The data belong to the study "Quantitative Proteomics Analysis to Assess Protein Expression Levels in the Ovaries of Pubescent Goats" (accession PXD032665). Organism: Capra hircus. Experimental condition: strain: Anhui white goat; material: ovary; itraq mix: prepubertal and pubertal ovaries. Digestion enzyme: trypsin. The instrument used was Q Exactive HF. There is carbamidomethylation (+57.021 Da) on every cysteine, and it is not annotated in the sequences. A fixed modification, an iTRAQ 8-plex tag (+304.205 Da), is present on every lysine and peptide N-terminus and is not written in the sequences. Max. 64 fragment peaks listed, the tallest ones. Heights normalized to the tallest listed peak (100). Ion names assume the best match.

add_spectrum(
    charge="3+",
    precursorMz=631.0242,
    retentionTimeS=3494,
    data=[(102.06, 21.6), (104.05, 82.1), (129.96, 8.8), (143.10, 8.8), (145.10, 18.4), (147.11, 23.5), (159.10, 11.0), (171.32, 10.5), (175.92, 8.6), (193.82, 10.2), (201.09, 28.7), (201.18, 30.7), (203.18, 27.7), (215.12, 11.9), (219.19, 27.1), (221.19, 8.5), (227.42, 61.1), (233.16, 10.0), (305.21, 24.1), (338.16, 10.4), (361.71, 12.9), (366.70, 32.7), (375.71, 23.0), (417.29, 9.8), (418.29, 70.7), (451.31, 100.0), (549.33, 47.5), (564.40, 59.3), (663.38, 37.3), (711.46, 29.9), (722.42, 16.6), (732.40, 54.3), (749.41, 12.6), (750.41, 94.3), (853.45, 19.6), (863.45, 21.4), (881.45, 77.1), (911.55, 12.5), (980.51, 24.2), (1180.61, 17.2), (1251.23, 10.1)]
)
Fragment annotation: {"y_1": 451.31, "y_2": 564.40, "y_3": 711.46, "y_5": 911.55, "b_1": 418.29, "b_2": 549.33, "b_3": 663.38, "b_4": 750.41, "b_5": 881.45, "b_6": 980.51, "b_8": 1180.61, "b_4-18": 732.40, "b_5-18": 863.45, "a_5": 853.45, "int. AE": 201.09, "Imm-E": 102.06, "Imm-M": 104.05, "tag ion": 305.21}
Putative peptide: LMNSMVAEFLK (prob. 0.99)
Mass error: -3.2 ppm
Matched intensity: 67%
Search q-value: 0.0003
Observed mass: 1890.051 Da
Order not fixed by the main ion series: A7-E8